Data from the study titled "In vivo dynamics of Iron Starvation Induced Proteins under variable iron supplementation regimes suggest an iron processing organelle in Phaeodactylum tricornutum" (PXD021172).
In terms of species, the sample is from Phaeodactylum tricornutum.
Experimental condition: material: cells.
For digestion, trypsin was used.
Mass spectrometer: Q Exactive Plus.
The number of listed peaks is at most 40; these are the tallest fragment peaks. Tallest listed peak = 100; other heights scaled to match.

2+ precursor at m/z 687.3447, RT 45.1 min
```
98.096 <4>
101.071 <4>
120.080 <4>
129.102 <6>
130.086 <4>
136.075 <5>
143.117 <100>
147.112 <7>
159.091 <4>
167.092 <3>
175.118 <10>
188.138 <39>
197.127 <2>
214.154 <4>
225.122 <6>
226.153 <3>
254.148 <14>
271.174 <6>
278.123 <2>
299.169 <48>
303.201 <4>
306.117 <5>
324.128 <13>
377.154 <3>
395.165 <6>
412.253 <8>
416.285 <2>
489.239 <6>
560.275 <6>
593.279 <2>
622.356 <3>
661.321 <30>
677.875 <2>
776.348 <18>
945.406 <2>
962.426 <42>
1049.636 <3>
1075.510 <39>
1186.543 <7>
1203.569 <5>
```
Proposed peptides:
#1 (+57.02)-LQIWDTAGQER: 0.80
#2 (+57.02)-LQLWDTAGQER: 0.10
I/L variants: identical fragment masses.
Observed mass: 1372.675 Da
Annotation (best match): 101.07 -> imm(Q), 143.12 -> a1, 159.09 -> imm(W), 175.12 -> y1, 271.17 -> a2, 299.17 -> b2, 412.25 -> b3, 489.24 -> y4, 560.28 -> y5, 593.28 -> y10-H2O 2+, 661.32 -> y6, 776.35 -> y7, 945.41 -> y8-NH3, 962.43 -> y8, 1075.51 -> y9, 1186.54 -> y10-NH3, 1203.57 -> y10